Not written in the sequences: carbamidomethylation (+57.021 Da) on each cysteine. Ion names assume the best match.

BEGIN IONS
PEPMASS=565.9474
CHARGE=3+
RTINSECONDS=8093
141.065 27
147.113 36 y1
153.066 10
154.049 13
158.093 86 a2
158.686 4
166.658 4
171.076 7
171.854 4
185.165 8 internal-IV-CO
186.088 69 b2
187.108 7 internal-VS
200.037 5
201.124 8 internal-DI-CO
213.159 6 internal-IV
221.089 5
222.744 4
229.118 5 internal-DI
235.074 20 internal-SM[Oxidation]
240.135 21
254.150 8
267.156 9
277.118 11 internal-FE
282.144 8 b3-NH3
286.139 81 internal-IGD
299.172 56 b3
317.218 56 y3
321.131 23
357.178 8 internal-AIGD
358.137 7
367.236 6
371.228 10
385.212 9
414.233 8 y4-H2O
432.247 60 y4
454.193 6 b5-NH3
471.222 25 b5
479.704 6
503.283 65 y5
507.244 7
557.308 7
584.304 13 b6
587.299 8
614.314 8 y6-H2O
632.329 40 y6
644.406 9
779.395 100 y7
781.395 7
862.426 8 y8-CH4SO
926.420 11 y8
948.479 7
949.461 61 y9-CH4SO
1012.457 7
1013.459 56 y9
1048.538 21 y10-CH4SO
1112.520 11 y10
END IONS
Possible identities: {"NAIGDIVSM[Oxidation]FEAN[Deamidated]GLK": "99%"}
Chemical formula: C73H118N18O26S | Calculated monoisotopic mass: 1694.8185 Da | Error: +1.1 ppm | Bond coverage: 12 of 15 | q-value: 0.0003 | Protein's organism: Bdellovibrio bacteriovorus | Residues whose order the peaks leave open: N1-A2, G4-D5, G14-L15

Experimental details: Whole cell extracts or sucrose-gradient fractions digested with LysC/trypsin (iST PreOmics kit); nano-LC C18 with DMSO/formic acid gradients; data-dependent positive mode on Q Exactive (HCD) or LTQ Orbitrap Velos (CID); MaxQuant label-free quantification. Conditions of this sample: organism: Bdellovibrio bacteriovorus; material: cells; extract: whole cell extract; method: Q Exactive, HCD, 120 min gradient. Proteolysis: trypsin. Acquired with HCD fragmentation.